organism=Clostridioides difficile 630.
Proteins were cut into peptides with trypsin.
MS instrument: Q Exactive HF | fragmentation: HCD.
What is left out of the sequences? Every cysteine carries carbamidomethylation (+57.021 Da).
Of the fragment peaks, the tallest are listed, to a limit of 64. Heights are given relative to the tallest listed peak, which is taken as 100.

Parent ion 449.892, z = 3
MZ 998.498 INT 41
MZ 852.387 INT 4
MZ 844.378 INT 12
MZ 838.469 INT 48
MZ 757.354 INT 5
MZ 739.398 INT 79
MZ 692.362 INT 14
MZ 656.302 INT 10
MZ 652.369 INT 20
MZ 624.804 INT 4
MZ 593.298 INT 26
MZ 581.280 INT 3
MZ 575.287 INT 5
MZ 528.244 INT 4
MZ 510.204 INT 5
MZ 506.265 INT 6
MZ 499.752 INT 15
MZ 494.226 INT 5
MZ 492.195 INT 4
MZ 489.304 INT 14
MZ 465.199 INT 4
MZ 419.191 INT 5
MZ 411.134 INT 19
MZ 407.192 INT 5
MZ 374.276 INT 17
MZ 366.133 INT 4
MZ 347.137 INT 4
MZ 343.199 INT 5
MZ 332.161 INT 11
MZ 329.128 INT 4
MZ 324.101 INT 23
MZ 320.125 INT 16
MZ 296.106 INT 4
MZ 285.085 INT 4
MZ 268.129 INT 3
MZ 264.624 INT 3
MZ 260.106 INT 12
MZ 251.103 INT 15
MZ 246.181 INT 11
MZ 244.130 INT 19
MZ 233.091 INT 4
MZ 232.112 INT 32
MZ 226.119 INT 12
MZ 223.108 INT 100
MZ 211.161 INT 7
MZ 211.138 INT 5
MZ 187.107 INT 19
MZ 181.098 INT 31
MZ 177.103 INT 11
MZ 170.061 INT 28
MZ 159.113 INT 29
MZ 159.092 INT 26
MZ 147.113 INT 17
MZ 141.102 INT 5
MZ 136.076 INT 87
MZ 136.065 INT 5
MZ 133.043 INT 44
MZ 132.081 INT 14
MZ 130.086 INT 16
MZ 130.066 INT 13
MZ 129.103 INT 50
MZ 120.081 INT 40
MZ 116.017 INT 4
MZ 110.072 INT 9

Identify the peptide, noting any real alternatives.
VSYCVSYDKVK
Confidence in the match: 99%

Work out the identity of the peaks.
136.076 is imm(Y), 739.398 is y6, 129.103 is y1-H2O, 838.469 is y7, 133.043 is imm(C(cam)), 998.498 is y8, 159.113 is a2, 652.369 is y5, 187.107 is b2, 411.134 is int SYC, 147.113 is y1, 374.276 is y3, 130.086 is y1-NH3, 499.752 is y8(2+), 489.304 is y4, 332.161 is b3-H2O, 246.181 is y2, 506.265 is int YDKV, 494.226 is int SYDK, 510.204 is b4, 343.199 is int DKV, 407.192 is int YDK, 492.195 is b4-H2O, 329.128 is int CVS-H2O, 465.199 is int VSYD, 366.133 is int SYD, 624.804 is y10(2+), 347.137 is int CVS, 581.280 is y9(2+)